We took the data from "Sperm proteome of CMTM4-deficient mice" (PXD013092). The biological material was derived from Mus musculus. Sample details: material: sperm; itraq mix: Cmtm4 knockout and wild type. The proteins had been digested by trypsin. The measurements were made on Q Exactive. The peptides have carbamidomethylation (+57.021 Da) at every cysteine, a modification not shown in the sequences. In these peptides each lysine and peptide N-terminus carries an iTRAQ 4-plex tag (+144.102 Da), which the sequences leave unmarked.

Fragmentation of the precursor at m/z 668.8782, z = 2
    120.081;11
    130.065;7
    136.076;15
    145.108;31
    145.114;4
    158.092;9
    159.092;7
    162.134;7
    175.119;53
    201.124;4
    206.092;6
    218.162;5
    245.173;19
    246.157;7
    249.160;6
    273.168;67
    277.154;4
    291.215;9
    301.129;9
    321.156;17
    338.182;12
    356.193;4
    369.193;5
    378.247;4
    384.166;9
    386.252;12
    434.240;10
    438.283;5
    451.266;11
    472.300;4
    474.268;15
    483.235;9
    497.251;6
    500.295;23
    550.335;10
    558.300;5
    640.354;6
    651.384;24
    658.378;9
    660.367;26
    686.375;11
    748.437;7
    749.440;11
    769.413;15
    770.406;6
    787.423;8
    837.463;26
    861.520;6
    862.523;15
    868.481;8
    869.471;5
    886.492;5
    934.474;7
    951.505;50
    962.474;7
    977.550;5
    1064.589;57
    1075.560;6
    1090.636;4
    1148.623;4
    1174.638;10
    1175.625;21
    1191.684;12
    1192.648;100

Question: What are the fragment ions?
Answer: 175.119 = y1, 338.182 = y2, 451.266 = y3, 550.335 = y4, 651.384 = y5, 837.463 = y6, 951.505 = y7, 1064.589 = y8, 273.168 = b1, 386.252 = b2, 500.295 = b3, 686.375 = b4, 787.423 = b5, 886.492 = b6, 158.092 = y1-17, 321.156 = y2-17, 434.240 = y3-17, 934.474 = y7-17, 769.413 = b5-18, 868.481 = b6-18, 869.471 = b6-17, 245.173 = a1, 472.300 = a3, 658.378 = a4, 660.367 = p-17^2, 201.124 = int. TV, 249.160 = int. LY-28, 277.154 = int. LY, 301.129 = int. NW, 136.076 = imm. Y, 159.092 = imm. W, 145.108 = whole tag

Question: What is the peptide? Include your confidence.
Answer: {"QINWTVLYR": "near certain"}

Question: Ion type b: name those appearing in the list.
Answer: b1, b2, b3, b4, b5 and b6.